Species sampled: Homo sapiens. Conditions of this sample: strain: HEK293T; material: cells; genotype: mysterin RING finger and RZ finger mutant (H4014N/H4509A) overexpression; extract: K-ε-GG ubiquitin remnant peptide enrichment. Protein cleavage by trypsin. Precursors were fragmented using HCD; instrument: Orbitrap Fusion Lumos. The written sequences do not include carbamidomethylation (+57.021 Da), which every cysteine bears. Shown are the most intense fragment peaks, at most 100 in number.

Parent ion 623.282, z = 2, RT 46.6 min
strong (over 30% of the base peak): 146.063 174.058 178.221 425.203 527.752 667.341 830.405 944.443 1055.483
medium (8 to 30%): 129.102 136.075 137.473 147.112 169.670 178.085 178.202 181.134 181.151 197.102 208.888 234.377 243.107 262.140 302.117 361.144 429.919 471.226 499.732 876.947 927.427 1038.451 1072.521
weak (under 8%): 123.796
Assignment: (ac)-MQNYK(gg)YDK (confidence 99%)
PTMs: acetylation on the N-terminus and a diglycine remnant of ubiquitin on K5 | Formula: C54H80N14O18S | Calculated monoisotopic mass: 1244.5496 Da | Share of listed intensity explained: 64% | Cleavages seen: 7 of 7 | Source protein: Phospholipid phosphatase 3 (PLPP3, O14495) | Protein positions: 1-8 | Taxon: Homo sapiens | Precursor neutral mass: 1244.549 Da
Fragment ions:
* 147.11 = y1
* 262.14 = y2
* 425.20 = y3
* 667.34 = y4
* 830.41 = y5
* 944.44 = y6
* 174.06 = b1
* 302.12 = b2
* 129.10 = y1-H2O
* 927.43 = y6-NH3
* 1055.48 = y7-NH3
* 527.75 = y7-H2O^2
* 146.06 = a1
* 243.11 = int(QN)
* 136.08 = immonium Y